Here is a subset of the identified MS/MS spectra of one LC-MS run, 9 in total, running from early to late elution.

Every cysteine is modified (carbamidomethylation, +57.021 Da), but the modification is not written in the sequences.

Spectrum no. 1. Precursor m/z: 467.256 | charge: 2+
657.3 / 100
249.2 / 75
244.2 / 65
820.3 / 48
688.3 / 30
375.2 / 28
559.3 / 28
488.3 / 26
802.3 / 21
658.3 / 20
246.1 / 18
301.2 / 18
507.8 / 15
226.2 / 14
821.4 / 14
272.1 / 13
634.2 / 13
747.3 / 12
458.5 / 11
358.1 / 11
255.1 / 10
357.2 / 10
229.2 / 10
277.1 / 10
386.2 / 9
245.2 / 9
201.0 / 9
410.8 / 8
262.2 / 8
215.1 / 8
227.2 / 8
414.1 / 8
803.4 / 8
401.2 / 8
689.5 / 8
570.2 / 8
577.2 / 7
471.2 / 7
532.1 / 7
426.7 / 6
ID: LYGENLPK
Est. probability: 0.99
Peak labels: 226.2 is y2-H2O | 244.2 is y2 | 249.2 is a2 | 277.1 is b2 | 357.2 is y3 | 410.8 is y7²⁺ | 458.5 is p-H2O²⁺ | 471.2 is y4 | 559.3 is b5-H2O | 577.2 is b5 | 657.3 is y6 | 658.3 is y6+i | 802.3 is y7-H2O | 820.3 is y7 | 821.4 is y7+i

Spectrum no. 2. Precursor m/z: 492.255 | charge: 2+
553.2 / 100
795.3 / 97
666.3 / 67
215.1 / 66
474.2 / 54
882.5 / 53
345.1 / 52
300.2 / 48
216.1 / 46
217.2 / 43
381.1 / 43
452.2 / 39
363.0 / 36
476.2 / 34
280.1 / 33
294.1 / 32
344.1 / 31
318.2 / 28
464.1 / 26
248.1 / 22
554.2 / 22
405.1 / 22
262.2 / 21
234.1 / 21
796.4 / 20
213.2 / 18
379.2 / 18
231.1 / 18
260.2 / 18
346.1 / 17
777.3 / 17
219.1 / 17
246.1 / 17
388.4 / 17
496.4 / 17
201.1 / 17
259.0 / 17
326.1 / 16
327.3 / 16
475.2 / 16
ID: TSEITASFK
Est. probability: 0.99
Peak labels: 294.1 is y2 | 381.1 is y3 | 452.2 is y4 | 553.2 is y5 | 554.2 is y5+i | 666.3 is y6 | 795.3 is y7 | 796.4 is y7+i | 882.5 is y8

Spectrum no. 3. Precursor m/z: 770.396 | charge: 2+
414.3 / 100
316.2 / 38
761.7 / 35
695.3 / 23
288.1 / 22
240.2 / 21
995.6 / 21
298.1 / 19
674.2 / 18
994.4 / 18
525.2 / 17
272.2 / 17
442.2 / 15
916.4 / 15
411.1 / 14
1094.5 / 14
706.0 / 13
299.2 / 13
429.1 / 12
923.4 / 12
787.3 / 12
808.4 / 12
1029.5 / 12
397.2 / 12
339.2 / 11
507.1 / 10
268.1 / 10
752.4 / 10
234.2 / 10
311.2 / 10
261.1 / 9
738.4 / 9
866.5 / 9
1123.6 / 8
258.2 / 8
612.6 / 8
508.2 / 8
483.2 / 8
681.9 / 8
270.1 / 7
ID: IM[+15.9949]SYIEIGKQEGR
Est. probability: 0.99
Peak labels: 261.1 is b2 | 483.2 is a4 | 674.2 is y6 | 761.7 is p-H2O²⁺ | 787.3 is y7 | 916.4 is y8 | 923.4 is b8 | 1029.5 is y9

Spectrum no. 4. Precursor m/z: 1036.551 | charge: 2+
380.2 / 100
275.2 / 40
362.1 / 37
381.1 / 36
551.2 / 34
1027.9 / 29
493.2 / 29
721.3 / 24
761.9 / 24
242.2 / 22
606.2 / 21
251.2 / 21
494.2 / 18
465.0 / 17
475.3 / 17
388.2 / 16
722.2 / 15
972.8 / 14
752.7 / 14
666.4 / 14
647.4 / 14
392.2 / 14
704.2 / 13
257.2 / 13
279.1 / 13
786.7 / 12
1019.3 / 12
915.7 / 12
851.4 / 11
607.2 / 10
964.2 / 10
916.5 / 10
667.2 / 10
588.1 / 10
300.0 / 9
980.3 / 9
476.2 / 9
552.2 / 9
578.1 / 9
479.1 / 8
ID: ELHLLDKDEEAIDYLKK
Est. probability: 0.99
Peak labels: 257.2 is y2-H2O | 275.2 is y2 | 362.1 is b3-H2O | 380.2 is b3 | 381.1 is b3+i | 388.2 is y3 | 475.3 is b4-H2O | 493.2 is b4 | 551.2 is y4 | 552.2 is y4+i | 578.1 is a5 | 606.2 is b5 | 607.2 is b5+i | 647.4 is b11²⁺ | 666.4 is y5 | 721.3 is b6 | 915.7 is y15²⁺

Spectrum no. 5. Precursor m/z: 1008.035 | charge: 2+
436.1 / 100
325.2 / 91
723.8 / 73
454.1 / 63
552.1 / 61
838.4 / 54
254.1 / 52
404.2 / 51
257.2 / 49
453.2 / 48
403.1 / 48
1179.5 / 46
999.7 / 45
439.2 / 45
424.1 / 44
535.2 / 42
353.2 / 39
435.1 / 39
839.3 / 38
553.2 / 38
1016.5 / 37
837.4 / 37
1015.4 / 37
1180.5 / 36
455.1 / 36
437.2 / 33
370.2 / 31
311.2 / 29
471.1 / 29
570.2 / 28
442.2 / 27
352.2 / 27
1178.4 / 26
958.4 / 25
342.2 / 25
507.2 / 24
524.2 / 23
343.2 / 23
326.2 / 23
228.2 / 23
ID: QAGLTVPGIYGPAKEEWAK
Est. probability: 0.90
Peak labels: 257.2 is b3 | 342.2 is a4 | 352.2 is b4-H2O | 353.2 is b4-NH3 | 370.2 is b4 | 404.2 is y3 | 453.2 is b5-H2O | 454.1 is b5-NH3 | 471.1 is b5 | 552.1 is b6-H2O | 570.2 is b6 | 837.4 is b9 | 958.4 is y8 | 1015.4 is y9 | 1178.4 is y10

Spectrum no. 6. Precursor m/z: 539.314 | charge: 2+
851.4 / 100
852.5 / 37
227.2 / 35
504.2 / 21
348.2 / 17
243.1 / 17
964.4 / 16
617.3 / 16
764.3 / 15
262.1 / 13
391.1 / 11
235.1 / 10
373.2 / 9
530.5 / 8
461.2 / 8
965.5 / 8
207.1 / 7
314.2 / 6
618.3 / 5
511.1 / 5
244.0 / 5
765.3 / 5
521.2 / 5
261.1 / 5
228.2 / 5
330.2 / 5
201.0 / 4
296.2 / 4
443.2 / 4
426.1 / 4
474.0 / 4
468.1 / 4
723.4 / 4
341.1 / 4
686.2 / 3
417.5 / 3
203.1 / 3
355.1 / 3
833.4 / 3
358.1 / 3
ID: LLSFLLEDK
Est. probability: 0.99
Peak labels: 227.2 is b2 | 262.1 is y2 | 296.2 is b3-H2O | 314.2 is b3 | 373.2 is y3-H2O | 391.1 is y3 | 426.1 is y7²⁺ | 443.2 is b4-H2O | 461.2 is b4 | 504.2 is y4 | 530.5 is p-H2O²⁺ | 617.3 is y5 | 618.3 is y5+i | 764.3 is y6 | 765.3 is y6+i | 833.4 is y7-H2O | 851.4 is y7 | 852.5 is y7+i | 964.4 is y8 | 965.5 is y8+i

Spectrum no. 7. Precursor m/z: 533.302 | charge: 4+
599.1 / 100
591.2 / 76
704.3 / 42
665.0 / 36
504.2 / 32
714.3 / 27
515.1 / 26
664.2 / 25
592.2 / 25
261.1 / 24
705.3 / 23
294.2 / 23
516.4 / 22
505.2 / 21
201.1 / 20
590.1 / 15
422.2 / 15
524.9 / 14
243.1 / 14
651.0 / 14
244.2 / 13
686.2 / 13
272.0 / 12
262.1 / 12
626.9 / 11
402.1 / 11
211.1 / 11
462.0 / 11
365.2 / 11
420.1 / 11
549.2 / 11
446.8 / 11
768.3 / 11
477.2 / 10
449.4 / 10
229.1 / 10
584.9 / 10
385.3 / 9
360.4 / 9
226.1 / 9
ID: KTTKPVLEVAEMVLSGSVNK
Est. probability: 0.99
Peak labels: 243.1 is y2-H2O | 261.1 is y2 | 449.4 is b8²⁺ | 504.2 is y5 | 591.2 is y6 | 592.2 is y6+i | 599.1 is b11²⁺ | 664.2 is b12²⁺ | 704.3 is y7 | 705.3 is y7+i | 768.3 is b7

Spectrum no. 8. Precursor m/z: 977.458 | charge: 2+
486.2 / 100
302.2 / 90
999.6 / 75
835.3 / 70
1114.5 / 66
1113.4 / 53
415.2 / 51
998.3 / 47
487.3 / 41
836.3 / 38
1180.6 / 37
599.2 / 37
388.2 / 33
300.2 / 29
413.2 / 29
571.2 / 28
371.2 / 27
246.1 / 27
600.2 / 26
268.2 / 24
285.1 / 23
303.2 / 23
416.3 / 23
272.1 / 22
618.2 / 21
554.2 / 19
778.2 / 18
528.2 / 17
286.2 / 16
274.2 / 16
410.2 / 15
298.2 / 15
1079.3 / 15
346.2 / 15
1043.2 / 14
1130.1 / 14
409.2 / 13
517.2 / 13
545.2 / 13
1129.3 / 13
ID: ALWDILEDYGCTENVR
Est. probability: 0.99
Peak labels: 274.2 is y2 | 371.2 is b3 | 388.2 is y3 | 486.2 is b4 | 487.3 is b4+i | 517.2 is y4 | 571.2 is a5 | 599.2 is b5 | 618.2 is y5 | 778.2 is y6 | 835.3 is y7 | 836.3 is y7+i | 998.3 is y8 | 1113.4 is y9

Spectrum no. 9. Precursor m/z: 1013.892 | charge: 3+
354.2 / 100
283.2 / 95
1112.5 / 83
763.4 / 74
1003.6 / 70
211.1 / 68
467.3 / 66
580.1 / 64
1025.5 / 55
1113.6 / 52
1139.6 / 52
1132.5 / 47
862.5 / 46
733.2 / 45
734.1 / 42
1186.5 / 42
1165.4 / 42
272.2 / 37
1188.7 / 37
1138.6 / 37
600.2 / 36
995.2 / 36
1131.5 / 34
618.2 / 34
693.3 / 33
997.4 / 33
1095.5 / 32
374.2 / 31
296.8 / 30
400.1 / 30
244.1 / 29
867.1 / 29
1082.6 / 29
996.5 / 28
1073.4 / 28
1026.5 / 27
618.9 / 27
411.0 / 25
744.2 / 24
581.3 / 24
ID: GVNGLDETNIVPGQALLIPLYVYTVQPR
Est. probability: 0.90
Peak labels: 272.2 is y2 | 400.1 is y3 | 600.2 is y5 | 733.2 is b15²⁺ | 763.4 is y6 | 862.5 is y7 | 1025.5 is y8 | 1026.5 is y8+i | 1095.5 is b11-NH3 | 1112.5 is b11 | 1113.6 is b11+i | 1138.6 is y9 | 1139.6 is b22²⁺

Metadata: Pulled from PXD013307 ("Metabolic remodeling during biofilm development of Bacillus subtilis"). Sample origin: Bacillus subtilis subsp. subtilis NCIB 3610 = ATCC 6051 = DSM 10. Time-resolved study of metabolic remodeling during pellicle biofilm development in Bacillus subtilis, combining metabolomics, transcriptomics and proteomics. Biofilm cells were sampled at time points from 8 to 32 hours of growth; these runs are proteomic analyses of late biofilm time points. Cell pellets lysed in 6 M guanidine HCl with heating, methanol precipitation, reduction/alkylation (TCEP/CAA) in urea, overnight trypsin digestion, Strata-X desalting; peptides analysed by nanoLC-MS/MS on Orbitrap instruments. The peptides come from proteins digested with trypsin. Peptide fragmentation: HCD. MS2 resolution: low (0.5 m/z tolerance).